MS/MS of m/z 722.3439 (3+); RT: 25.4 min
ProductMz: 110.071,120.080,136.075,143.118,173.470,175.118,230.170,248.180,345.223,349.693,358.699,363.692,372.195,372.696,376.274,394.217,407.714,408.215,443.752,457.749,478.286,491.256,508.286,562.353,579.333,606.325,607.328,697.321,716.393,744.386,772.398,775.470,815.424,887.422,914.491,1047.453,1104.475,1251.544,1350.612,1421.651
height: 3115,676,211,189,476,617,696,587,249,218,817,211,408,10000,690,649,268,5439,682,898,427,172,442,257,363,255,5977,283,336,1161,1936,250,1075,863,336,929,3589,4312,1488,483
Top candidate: [TMT6plex]-TFEHAVFGC[Carbamidomethyl]DYTYGLR, 99%
Mods: a TMT 6/10/11-plex tag on the N-terminus and carbamidomethylation on C9
Elemental formula: C96[13C]4H142N23[15N]O28S
Theoretical neutral mass: 2164.0251 Da
Precursor mass error: -7.0 ppm
Bond coverage: 12 of 15
From protein: Probable methionine--tRNA ligase, mitochondrial (CTHT_0061510, G0SFC0)
Organism: Chaetomium thermophilum
Fragment annotation:
175.12,y1
345.22,y3
508.29,y4
772.40,y6
887.42,y7
1047.45,y8
1104.48,y9
1251.54,y10
1350.61,y11
1421.65,y12
478.29,b2
607.33,b3
744.39,b4
372.70,b4++
815.42,b5
408.22,b5++
914.49,b6
457.75,b6++
697.32,b10++
491.26,y4-NH3
363.69,b4-H2O++
579.33,a3
716.39,a4
110.07,Imm-H
120.08,Imm-F
136.08,Imm-Y
230.17,cleaved tag

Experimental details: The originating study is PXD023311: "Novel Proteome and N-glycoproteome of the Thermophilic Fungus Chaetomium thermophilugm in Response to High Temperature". Derived from Thermochaetoides thermophila. Sample conditions: strain: CGMCC 3.17990; material: mycelium; medium: CCM medium; time: 3 days growth; temperature: 30, 50 and 55 °C mixed in one TMT set; fraction: 9. Digestion of the proteins employed trypsin. Data were collected with HCD fragmentation on Q Exactive Plus.